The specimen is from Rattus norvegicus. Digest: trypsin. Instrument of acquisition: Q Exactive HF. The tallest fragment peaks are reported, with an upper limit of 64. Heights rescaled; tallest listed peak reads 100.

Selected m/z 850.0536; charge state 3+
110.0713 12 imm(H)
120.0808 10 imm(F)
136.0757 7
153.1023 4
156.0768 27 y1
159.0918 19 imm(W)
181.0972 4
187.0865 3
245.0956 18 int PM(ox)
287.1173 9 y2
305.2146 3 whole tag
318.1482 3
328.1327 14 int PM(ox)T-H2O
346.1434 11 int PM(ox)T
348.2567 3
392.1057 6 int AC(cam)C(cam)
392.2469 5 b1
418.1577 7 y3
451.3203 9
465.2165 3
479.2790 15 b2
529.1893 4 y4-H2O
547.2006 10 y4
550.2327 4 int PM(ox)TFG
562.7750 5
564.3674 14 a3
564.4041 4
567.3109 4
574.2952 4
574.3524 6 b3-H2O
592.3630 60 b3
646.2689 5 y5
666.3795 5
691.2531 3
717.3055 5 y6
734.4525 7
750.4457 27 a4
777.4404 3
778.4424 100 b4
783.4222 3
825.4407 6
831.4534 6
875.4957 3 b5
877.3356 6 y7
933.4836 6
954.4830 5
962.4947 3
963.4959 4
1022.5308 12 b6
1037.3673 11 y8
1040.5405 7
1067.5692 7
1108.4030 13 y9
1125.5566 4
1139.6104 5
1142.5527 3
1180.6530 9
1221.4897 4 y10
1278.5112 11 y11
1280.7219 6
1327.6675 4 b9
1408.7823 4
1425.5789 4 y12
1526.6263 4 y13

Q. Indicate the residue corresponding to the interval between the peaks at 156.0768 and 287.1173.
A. Delta = 131.0405; match: methionine (M) (residue mass 131.0405).

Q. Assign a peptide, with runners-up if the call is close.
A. (tmtpro)-SSLWPM(ox)TFGLAC(cam)C(cam)AVEMMH (0.98)

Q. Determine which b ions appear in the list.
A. b1, b2, b3, b4, b5, b6 and b9.

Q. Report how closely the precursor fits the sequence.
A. With a calculated m/z of 850.0544, the error comes to -0.9 ppm.